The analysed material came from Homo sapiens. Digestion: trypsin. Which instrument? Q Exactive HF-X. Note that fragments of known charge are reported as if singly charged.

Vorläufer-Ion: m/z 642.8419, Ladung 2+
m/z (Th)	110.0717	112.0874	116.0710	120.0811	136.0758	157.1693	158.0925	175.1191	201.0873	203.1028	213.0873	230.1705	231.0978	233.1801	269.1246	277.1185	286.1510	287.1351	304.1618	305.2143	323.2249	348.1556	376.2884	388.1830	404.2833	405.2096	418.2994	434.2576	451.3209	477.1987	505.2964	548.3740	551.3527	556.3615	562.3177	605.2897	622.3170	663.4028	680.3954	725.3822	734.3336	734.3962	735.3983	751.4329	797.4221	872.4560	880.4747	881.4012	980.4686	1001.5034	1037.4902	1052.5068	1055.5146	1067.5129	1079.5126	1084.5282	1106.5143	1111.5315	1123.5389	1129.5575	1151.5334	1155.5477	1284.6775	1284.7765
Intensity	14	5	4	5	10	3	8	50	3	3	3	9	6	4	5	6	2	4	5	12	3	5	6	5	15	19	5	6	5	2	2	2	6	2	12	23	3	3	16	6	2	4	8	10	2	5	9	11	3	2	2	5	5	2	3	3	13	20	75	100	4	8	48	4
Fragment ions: 112.09 imm. R-NH3, 120.08 imm. F, 158.09 y(1)-NH3, 175.12 y(1), 286.15 y(2)-H2O, 287.14 y(2)-NH3, 304.16 y(2), 305.21 tag ion, 348.16 internal-FEA, 376.29 a(1), 388.18 y(3)-NH3, 404.28 b(1), 405.21 y(3), 477.20 internal-FEAE, 551.35 b(2), 605.29 y(5), 680.40 b(3), 734.33 y(6), 751.43 b(4), 880.47 b(5), 881.40 y(7), 1284.68 parent
First choice: [TMTpro]-VFEAETER - 0.99
Modifications: a TMTpro tag on the N-terminus; Chemical formula: C50[13C]7H90N12[15N]2O19; Theoretical neutral mass: 1283.6682 Da; Explained intensity: 41%; Cleavages seen: 7 of 7; From protein: Myosin-binding protein C, cardiac-type (MYBPC3, Q14896); Protein positions: 28-35; Organism: Homo sapiens; Measured neutral mass: 1283.669 Da; Specificity: one end was not made by the enzyme; Order not fixed by the main ion series: none